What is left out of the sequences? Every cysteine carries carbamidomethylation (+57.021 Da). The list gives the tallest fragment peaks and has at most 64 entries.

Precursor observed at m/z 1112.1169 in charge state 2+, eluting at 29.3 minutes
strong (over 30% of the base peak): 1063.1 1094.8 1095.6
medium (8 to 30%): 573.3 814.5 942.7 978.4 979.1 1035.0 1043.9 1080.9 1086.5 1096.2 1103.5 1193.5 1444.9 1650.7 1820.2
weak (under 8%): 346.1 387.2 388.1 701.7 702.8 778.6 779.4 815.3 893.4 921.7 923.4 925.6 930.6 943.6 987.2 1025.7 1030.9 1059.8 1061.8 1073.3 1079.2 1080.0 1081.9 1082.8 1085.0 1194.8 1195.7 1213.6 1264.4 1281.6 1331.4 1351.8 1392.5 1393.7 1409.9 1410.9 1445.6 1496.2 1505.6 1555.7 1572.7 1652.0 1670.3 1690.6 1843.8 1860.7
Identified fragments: 387.2 y3 | 573.3 y5 | 814.5 y7 | 942.7 y8 | 1193.5 y10 | 1444.9 y12 | 1572.7 y13 | 930.6 y16++ | 987.2 y17++ | 1043.9 y18++ | 779.4 b7 | 893.4 b8 | 1281.6 b11 | 1650.7 b14 | 925.6 y8-NH3 | 1555.7 y13-NH3 | 346.1 b3-H2O | 1392.5 b12-NH3 | 1505.6 b13-NH3 | 978.4 y17-H2O++ or y17-NH3++ | 1035.0 y18-H2O++ or y18-NH3++ | 815.3 y7 iso1 | 943.6 y8 iso1
Call: HLISSLQNHNHQLKGEVLR
Confidence: high, 99%
Elemental formula: C96H159N33O28 | Monoisotopic mass: 2222.2032 Da | Mass error: +7.2 ppm | Cleavages seen: 11 of 18 | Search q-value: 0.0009 | Protein: E3 ubiquitin-protein ligase BRE1A (RNF20, Q5VTR2) | Position in protein: 478-496 | Residues the ladder does not order: S4-L6, N10-H11, L13-K14, G15-E16, V17-R19

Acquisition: Sample organism: Homo sapiens. The sample was digested using trypsin. The instrument used was LTQ Orbitrap Velos. Fragment tolerance: 0.5 m/z.